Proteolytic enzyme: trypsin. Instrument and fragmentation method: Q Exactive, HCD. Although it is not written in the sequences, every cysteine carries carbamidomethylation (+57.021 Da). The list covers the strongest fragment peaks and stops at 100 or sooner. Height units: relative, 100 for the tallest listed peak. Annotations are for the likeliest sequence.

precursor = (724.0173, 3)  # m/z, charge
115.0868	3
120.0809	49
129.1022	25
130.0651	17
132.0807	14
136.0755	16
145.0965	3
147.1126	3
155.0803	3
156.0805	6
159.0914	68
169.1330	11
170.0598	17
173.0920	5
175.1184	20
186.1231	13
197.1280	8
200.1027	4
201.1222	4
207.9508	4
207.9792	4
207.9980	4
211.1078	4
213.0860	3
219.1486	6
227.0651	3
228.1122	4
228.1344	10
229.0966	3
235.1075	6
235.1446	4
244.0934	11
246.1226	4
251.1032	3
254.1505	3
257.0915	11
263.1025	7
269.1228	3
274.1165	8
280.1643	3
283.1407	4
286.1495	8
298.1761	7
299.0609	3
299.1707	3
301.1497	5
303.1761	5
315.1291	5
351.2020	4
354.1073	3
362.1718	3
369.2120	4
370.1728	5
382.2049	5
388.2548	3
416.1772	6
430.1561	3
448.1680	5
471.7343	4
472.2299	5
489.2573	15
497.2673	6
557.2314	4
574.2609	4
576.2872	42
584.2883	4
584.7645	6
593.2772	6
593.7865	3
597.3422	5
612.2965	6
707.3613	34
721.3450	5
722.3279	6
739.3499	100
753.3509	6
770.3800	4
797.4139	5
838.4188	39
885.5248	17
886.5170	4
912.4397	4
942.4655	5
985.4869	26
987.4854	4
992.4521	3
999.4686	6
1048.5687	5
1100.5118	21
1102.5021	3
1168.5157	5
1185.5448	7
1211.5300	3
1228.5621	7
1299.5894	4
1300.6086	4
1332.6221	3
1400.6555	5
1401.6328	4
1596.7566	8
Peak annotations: 120.0809 immonium F, 136.0755 immonium Y, 145.0965 int. TA-28, 155.0803 int. TA-18, 159.0914 immonium W, 169.1330 int. PV-28, 173.0920 int. TA, 175.1184 y1, 186.1231 int. GK, 197.1280 int. PV, 200.1027 int. AQ, 201.1222 int. VT, 235.1075 int. DF-28, 244.0934 int. QD, 246.1226 a2, 251.1032 int. YS, 263.1025 int. DF, 274.1165 b2, 280.1643 int. PVT-18, 286.1495 y2-17, 298.1761 int. PVT, 301.1497 int. N[Deamidated]GK, 303.1761 y2, 315.1291 int. AQD, 362.1718 int. DFV, 369.2120 int. PVTA, 416.1772 int. TAQD, 471.7343 b9^2, 472.2299 y3-17, 489.2573 y3, 497.2673 int. PVTAQ, 557.2314 b5-17, 574.2609 b5, 576.2872 y4, 584.7645 b11-17^2, 593.2772 b11^2, 612.2965 int. PVTAQD, 721.3450 y5-18, 722.3279 y5-17, 739.3499 y5, 753.3509 b7-17, 770.3800 b7, 838.4188 y6, 942.4655 b9, 985.4869 y7, 1100.5118 y8, 1168.5157 b11-17, 1185.5448 b11, 1211.5300 y9-17, 1228.5621 y9, 1332.6221 b12, 1400.6555 y11
Candidate: WSN[Deamidated]GKPVTAQDFVYSWQR
Est. probability: 95%
Modifications: deamidation on N3; Chemical formula: C100H140N26O29; Theoretical neutral mass: 2169.0280 Da; Explained intensity: 67%; Order not shown by the fragments: W1-S2, N3-K5, P6-V7, T8-A9